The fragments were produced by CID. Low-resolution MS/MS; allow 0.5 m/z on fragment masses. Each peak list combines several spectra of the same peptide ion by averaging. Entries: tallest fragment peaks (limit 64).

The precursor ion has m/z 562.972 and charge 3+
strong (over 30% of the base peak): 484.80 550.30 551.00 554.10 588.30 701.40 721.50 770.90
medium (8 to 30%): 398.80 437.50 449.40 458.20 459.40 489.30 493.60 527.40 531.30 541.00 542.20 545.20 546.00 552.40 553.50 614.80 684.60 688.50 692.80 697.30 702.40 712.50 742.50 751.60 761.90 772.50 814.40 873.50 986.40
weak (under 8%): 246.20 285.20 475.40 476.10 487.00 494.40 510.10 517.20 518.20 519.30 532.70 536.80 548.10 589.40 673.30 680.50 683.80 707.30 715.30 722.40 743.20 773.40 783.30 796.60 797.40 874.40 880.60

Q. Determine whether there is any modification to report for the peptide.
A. None.

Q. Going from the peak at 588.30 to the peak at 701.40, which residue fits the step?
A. The residue mass of leucine or isoleucine (L/I) is 113.08, which matches the gap of 113.10.

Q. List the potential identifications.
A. NAVQNTSVTAIENVVK, 0.99

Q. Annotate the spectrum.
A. {"y2": 246.20, "b3": 285.20, "b8-H2O(2+)": 398.80, "y8(2+)": 437.50, "b9-H2O(2+)": 449.40, "b9(2+)": 458.20, "b10-H2O(2+)": 484.80, "y9(2+)": 487.00, "b10(2+)": 493.60, "b5": 527.40, "b11(2+)": 550.30, "y5": 588.30, "y5 iso1": 589.40, "b12(2+)": 614.80, "b7-H2O": 697.30, "y6": 701.40, "y6 iso1": 702.40, "b14-H2O(2+)": 712.50, "b7": 715.30, "b14(2+)": 721.50, "y14-H2O(2+)": 742.50, "y14(2+)": 751.60, "b15-H2O(2+)": 761.90, "b15(2+)": 770.90, "y7": 772.50, "y7 iso1": 773.40, "b8-NH3": 797.40, "b8": 814.40, "y8": 873.50, "y8 iso1": 874.40, "b10": 986.40}

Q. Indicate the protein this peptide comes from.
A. Eukaryotic translation initiation factor 3 subunit A (tif32, O74760), residues 77 to 92.

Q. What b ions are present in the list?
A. b3, b5, b7, b8, b9, b10, b11, b12, b14 and b15.

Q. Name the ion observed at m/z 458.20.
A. The ion b9(2+) accounts for m/z 458.20: the first 9 residues (NAVQNTSVT), charge 2+.